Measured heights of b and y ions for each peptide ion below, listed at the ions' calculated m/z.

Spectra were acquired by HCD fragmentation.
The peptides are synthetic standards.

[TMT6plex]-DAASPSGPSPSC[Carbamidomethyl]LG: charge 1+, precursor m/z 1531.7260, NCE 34
345.197 589 b1
349.154 60 y3
416.234 380 b2
487.271 549 b3
533.239 609 y5
574.303 999 b4
671.356 70 b5
717.324 180 y7
758.388 490 b6
774.345 230 y8
815.410 470 b7
912.462 90 b8
958.430 809 y10
999.494 470 b9
1045.462 110 y11
1343.610 90 b12
1456.694 90 b13

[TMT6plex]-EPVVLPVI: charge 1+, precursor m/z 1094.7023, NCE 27
231.170 20 y2
328.223 80 y3
359.213 280 b1
441.307 40 y4
456.266 20 b2
555.334 220 b3
654.402 599 b4
736.497 60 y7
767.486 999 b5
864.539 20 b6
963.608 30 b7

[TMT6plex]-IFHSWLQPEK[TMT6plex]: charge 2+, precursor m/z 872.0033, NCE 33
343.254 390 b1
376.276 350 y1
490.323 310 b2
505.318 20 y2
602.371 999 y3
627.382 290 b3
700.880 40 y9(2+)
714.414 230 b4
730.430 200 y4
843.514 200 y5
900.493 160 b5
1013.577 200 b6
1029.593 160 y6
1116.625 210 y7
1141.636 310 b7
1253.684 130 y8
1367.731 20 b9
1400.752 110 y9

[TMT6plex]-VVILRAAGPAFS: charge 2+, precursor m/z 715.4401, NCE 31
253.118 200 y2
329.239 799 b1
421.208 150 y4
428.307 330 b2
441.310 70 b6(2+)
476.829 110 b7(2+)
478.230 120 y5
505.340 130 b8(2+)
541.391 180 b3
549.267 30 y6
553.866 80 b9(2+)
589.385 549 b10(2+)
620.304 30 y7
654.475 90 b4
662.919 999 b11(2+)
776.405 80 y8
810.576 30 b5
881.613 20 b6
889.489 140 y9
952.651 70 b7
1002.573 220 y10
1009.672 60 b8
1101.641 549 y11
1177.762 70 b10

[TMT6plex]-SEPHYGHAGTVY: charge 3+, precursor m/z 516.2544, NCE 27
182.081 721 y1
281.150 166 y2
340.682 166 b4(2+)
422.214 28 b5(2+)
446.245 943 b2
450.724 55 b6(2+)
519.254 527 b7(2+)
543.298 111 b3
551.259 222 y10(2+)
554.772 333 b8(2+)
583.283 555 b9(2+)
633.807 999 b10(2+)
647.315 55 y6
680.357 166 b4
683.341 500 b11(2+)
704.336 55 y7
843.420 83 b5
867.400 139 y8
900.441 111 b6

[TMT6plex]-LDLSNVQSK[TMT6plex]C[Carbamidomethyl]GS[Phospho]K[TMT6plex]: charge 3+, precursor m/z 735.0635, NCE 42
343.254 320 b1
376.276 320 y1
458.281 999 b2
571.365 210 b3
658.397 160 b4
722.432 40 b9(2+)
772.440 350 b5
802.448 40 b10(2+)
830.958 20 b11(2+)
871.509 140 b6
999.567 90 b7
1086.599 20 b8

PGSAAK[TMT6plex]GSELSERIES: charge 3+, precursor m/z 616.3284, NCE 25
155.081 264 b2
242.114 294 b3
313.151 206 b4
371.226 984 b6(2+)
384.188 118 b5
399.737 206 b7(2+)
443.253 308 b8(2+)
507.775 676 b9(2+)
564.317 587 b10(2+)
607.833 455 b11(2+)
633.320 162 y5
720.352 529 y6
732.399 676 y11(2+)
767.917 646 y12(2+)
803.436 485 y13(2+)
833.436 500 y7
846.952 558 y14(2+)
871.468 206 b15(2+)
875.463 999 y15(2+)
962.479 279 y8
1049.511 147 y9
1106.532 500 y10

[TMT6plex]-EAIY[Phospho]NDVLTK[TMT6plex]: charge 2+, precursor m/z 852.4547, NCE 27
359.213 999 b1
376.276 789 y1
430.250 719 b2
477.323 629 y2
543.334 549 b3
590.407 549 y3
689.476 909 y4
786.364 160 b4
804.503 210 y5
900.407 120 b5
918.546 200 y6
1015.434 939 b6
1114.502 330 b7
1161.575 330 y7
1227.586 280 b8
1274.660 350 y8
1345.697 539 y9

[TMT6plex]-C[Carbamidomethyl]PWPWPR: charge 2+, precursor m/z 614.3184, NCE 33
175.119 160 y1
272.172 210 y2
390.201 999 b1
458.251 20 y3
487.254 40 b2
555.304 280 y4
673.333 649 b3
741.383 60 y5
838.436 959 y6
956.465 310 b5

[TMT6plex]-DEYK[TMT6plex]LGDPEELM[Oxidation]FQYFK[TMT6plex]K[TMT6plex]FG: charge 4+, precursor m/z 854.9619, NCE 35
345.197 70 b1
469.315 10 y4(2+)
474.240 50 b2
497.784 50 b4(2+)
542.850 20 y5(2+)
554.326 40 b5(2+)
580.366 50 y3
582.837 40 b6(2+)
624.381 30 y6(2+)
637.303 20 b3
640.350 999 b7(2+)
688.411 20 y7(2+)
753.398 40 b9(2+)
761.945 30 y8(2+)
817.919 80 b10(2+)
835.462 20 y9(2+)
874.461 40 b11(2+)
1069.573 30 y13(2+)
1084.692 30 y5
1247.755 20 y6
1279.693 40 b7
1522.882 10 y8

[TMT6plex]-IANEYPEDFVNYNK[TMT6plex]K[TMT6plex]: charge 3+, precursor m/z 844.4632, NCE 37
343.254 529 b1
367.270 60 y2(2+)
376.276 310 y1
414.291 290 b2
424.292 80 y3(2+)
505.824 210 y4(2+)
528.334 300 b3
562.845 260 y5(2+)
612.379 120 y6(2+)
657.377 999 b4
685.913 460 y7(2+)
733.534 150 y2
743.427 110 y8(2+)
807.948 20 y9(2+)
820.440 949 b5
847.577 210 y3
856.475 509 y10(2+)
938.006 170 y11(2+)
1002.528 30 y12(2+)
1010.640 190 y4
1046.536 70 b7
1059.549 60 y13(2+)
1078.557 40 b14(2+)
1095.068 100 y14(2+)
1124.683 360 y5
1161.562 460 b8
1223.751 110 y6
1308.631 110 b9
1370.820 70 y7
1407.699 50 b10
1485.847 40 y8
1521.742 50 b11
1614.889 30 y9
1711.942 180 y10

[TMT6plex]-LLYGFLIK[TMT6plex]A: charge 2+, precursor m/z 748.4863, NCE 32
343.254 999 b1
447.313 500 y2
456.338 859 b2
560.397 290 y3
619.402 519 b3
673.481 260 y4
676.423 250 b4
703.962 569 b8(2+)
820.549 110 y5
823.492 320 b5
877.571 709 y6
936.576 350 b6
1040.634 679 y7
1049.660 330 b7
1153.718 529 y8

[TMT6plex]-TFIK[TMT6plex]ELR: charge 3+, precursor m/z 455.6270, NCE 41
175.119 919 y1
288.203 999 y2
331.218 290 b1
387.755 30 y4(2+)
417.246 60 y3
444.297 40 y5(2+)
474.818 480 b4(2+)
478.286 539 b2
517.832 120 y6(2+)
539.339 430 b5(2+)
591.370 250 b3
774.503 30 y4
887.588 20 y5

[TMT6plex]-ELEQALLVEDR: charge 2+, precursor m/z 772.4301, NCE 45
175.119 999 y1
290.146 300 y2
359.213 549 b1
419.188 50 y3
472.297 220 b2
518.257 70 y4
601.339 400 b3
631.341 40 y5
729.398 519 b4
744.425 40 y6
800.435 460 b5
815.462 40 y7
913.519 140 b6
943.521 50 y8
1185.647 40 y10